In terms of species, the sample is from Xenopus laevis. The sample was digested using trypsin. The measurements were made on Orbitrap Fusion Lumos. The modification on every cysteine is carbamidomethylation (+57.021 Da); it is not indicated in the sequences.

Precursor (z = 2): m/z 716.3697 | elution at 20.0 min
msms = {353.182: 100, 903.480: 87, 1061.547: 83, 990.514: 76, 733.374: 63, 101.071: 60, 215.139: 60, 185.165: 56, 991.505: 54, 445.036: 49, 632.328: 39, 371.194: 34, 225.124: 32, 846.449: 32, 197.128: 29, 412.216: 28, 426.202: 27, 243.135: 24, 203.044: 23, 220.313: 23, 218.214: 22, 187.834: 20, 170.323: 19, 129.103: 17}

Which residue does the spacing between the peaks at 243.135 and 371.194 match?
Observed 128.059, residue mass 128.059, matched to glutamine (Q).

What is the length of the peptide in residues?
Peptide length = 14 residues.

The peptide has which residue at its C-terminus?
K, that is, lysine.

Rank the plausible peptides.
ELQASGLTGEALDK 85%

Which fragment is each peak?
Q immonium	101.071
y1-H2O	129.103
a2	215.139
b2-H2O	225.124
b2	243.135
b3-H2O	353.182
b3	371.194
y6	632.328
y7	733.374
y9	903.480
y10	990.514
y11	1061.547

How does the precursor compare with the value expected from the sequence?
Using the theoretical m/z of 716.3699, one obtains an error of -0.3 ppm.